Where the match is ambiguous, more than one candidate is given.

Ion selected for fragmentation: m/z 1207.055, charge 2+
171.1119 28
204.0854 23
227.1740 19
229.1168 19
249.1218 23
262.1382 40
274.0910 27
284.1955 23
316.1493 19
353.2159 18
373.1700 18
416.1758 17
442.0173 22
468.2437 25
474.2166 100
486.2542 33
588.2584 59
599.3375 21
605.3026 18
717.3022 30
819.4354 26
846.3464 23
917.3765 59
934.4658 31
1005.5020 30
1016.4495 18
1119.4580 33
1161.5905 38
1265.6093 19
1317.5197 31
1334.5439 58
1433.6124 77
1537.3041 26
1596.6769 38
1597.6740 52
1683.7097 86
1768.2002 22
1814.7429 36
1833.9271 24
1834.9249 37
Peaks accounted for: {"262.14": "y2", "474.22": "y4", "588.26": "y5", "717.30": "y6", "846.35": "y7", "917.38": "y8", "1016.45": "y9", "1119.46": "y10", "1334.54": "y12", "1433.61": "y13", "1596.68": "y14", "1683.71": "y15", "1814.74": "y16", "171.11": "b2", "284.20": "b3", "486.25": "b5", "599.34": "b6", "1317.52": "y12-NH3", "468.24": "b5-H2O", "227.17": "internal LI", "229.12": "internal ID", "316.15": "internal IDS", "1597.67": "y14 isotope"}
Ranking:
* GLIDSLMSYVQSCVAEENPDDK (confidence 99%)
Modified residues: none; Elemental formula: C101H161N25O39S2; Theoretical neutral mass: 2412.0825 Da; Explained intensity: 69%; Bonds covered: 16 of 21; Source protein: Plakophilin 1 (PKP1, A0A671YI06); Protein positions: 427-448; Taxon: Sparus aurata; Precursor neutral mass: 2412.095 Da; Residues whose order the peaks leave open: G1-L2, D4-S5, Q11-S12, P19-D20, D21-K22

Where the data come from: Source species: Sparus aurata. Digestion of the proteins employed trypsin. Recorded on Q Exactive.